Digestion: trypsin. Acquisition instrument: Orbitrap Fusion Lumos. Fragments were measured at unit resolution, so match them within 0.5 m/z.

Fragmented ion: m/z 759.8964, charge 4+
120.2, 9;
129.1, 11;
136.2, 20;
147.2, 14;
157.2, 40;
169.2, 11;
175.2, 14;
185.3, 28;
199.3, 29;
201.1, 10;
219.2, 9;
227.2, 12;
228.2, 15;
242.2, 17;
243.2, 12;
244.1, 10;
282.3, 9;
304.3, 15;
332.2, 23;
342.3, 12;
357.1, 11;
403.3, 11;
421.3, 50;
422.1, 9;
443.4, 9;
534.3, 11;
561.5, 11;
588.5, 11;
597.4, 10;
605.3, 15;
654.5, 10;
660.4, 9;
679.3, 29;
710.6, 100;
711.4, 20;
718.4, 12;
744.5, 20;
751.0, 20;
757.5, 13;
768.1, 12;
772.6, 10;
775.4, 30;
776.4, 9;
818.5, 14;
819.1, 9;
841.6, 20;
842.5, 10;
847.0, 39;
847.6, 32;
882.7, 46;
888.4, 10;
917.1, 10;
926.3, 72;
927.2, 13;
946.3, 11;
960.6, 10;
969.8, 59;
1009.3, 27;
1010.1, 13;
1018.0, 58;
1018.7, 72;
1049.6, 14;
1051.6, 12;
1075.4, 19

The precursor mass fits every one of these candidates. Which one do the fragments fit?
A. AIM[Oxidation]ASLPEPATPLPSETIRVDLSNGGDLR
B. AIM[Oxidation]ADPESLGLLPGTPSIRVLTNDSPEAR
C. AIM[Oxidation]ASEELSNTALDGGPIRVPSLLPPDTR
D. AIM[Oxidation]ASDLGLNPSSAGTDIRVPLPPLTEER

Option D, AIM[Oxidation]ASDLGLNPSSAGTDIRVPLPPLTEER. A count of matched b and y ions gives 9 for A, 8 for B, 4 for C and 25 for D.

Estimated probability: 99%
Peak labels: 175.2 [y1], 304.3 [y2], 534.3 [y4], 744.5 [y6], 841.6 [y7], 421.3 [y7++], 1051.6 [y9], 710.6 [y12++], 818.5 [y14++], 847.0 [y15++], 882.7 [y16++], 926.3 [y17++], 969.8 [y18++], 1018.0 [y19++], 1075.4 [y20++], 185.3 [b2], 332.2 [b3], 403.3 [b4], 605.3 [b6], 718.4 [b7], 775.4 [b8], 888.4 [b9], 157.2 [a2 or y1-H2O], 776.4 [b8 13C], 842.5 [y7 13C]